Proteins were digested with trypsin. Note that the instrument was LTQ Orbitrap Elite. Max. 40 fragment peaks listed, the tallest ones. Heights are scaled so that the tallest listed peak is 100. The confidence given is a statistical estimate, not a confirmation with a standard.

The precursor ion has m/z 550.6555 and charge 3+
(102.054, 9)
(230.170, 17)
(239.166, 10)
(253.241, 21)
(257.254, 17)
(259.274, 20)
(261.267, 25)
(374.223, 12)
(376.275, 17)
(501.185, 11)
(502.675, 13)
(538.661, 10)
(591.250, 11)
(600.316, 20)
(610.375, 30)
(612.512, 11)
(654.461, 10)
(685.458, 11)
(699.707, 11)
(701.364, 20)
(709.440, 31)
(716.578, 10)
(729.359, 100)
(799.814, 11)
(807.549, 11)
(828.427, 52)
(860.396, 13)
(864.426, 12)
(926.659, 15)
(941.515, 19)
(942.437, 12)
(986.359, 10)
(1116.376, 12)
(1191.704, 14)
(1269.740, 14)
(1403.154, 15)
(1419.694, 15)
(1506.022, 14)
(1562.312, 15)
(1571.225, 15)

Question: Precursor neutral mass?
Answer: 1648.945 Da = 3 × (m/z − 1.00728).

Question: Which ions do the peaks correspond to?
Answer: 729.359: b5, 828.427: b6, 709.440: y4, 610.375: y3, 701.364: a5, 600.316: b4, 941.515: b7, 376.275: y1, 230.170: intact tag, 374.223: b2, 102.054: imm. E

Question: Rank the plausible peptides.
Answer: [TMT6plex]-GSPEEVLVSFK[TMT6plex] (high, 99%)